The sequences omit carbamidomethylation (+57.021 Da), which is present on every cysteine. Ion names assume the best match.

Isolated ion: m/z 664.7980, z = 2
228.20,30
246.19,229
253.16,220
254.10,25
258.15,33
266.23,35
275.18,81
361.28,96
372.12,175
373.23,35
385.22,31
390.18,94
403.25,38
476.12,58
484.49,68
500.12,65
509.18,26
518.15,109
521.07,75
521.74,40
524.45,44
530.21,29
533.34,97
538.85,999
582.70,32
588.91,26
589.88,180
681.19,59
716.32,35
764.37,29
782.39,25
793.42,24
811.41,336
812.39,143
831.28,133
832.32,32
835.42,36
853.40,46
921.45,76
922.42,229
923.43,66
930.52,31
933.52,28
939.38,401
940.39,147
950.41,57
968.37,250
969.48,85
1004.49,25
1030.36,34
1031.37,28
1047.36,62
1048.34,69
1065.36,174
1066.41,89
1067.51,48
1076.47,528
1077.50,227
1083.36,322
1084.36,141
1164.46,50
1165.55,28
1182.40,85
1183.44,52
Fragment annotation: 228.20 y2-H2O, 246.19 y2, 253.16 b2, 361.28 y3, 372.12 b3-H2O, 373.23 b3-H2O isotope, 390.18 b3, 476.12 y4, 500.12 b4-H2O, 518.15 b4, 538.85 y9++, 681.19 b5, 764.37 b6-H2O, 782.39 b6, 793.42 y7-H2O, 811.41 y7, 812.39 y7 isotope, 835.42 b7-H2O, 853.40 b7, 921.45 y8-H2O, 922.42 y8-NH3, 923.43 y8-NH3 isotope, 939.38 y8, 940.39 y8 isotope, 950.41 b8-H2O, 968.37 b8, 969.48 b8 isotope, 1065.36 b9-H2O, 1076.47 y9, 1077.50 y9 isotope, 1083.36 b9, 1084.36 b9 isotope, 1164.46 b10-H2O, 1182.40 b10, 1183.44 b10 isotope
Top candidate: DHHQYTADDVK (99%)
Matched intensity: 79%; Cleavages seen: 9 of 10; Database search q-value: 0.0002; Source protein: Tetraacyldisaccharide 4'-kinase (lpxK, Q6MMX4); Protein positions: 270-280; Taxon: Bdellovibrio bacteriovorus; Stretches of unproven order: D1-H2

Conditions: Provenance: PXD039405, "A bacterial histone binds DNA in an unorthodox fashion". Conditions of this sample: organism: Bdellovibrio bacteriovorus; material: cells; extract: sucrose gradient top fraction (soluble cytosolic proteins); method: LTQ Orbitrap Velos, CID, 120 min stepped gradient. enzyme=trypsin. Note that fragmentation was by CID. The fragment scans are low resolution (about ±0.5 m/z).